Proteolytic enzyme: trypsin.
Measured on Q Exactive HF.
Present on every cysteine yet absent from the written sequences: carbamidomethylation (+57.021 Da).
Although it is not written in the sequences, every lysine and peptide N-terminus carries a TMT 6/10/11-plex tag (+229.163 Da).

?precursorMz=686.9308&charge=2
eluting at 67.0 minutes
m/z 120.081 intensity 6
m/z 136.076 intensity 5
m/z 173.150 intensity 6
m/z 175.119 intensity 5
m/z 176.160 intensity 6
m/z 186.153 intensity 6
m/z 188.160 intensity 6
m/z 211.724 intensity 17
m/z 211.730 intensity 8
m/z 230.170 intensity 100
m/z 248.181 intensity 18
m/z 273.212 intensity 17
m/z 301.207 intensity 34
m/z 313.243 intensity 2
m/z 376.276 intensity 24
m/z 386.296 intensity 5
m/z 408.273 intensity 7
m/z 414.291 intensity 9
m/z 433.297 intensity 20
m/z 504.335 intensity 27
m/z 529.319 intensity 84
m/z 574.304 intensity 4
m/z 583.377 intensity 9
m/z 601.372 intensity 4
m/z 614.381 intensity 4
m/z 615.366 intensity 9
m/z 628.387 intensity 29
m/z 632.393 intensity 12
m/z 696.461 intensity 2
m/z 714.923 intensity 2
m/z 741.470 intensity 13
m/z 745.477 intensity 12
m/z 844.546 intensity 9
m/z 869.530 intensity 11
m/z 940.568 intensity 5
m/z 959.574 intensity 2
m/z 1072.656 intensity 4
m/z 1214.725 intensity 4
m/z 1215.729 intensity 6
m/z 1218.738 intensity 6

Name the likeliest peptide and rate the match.
ALDVIQAGK
Certainty: 0.99

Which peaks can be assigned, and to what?
230.17 = whole tag, 273.21 = a1, 301.21 = b1, 376.28 = y1, 386.30 = a2, 414.29 = b2, 433.30 = y2, 504.34 = y3, 529.32 = b3, 614.38 = y4-18, 615.37 = y4-17, 628.39 = b4, 632.39 = y4, 741.47 = b5, 745.48 = y5, 844.55 = y6, 869.53 = b6, 940.57 = b7, 959.57 = y7, 1072.66 = y8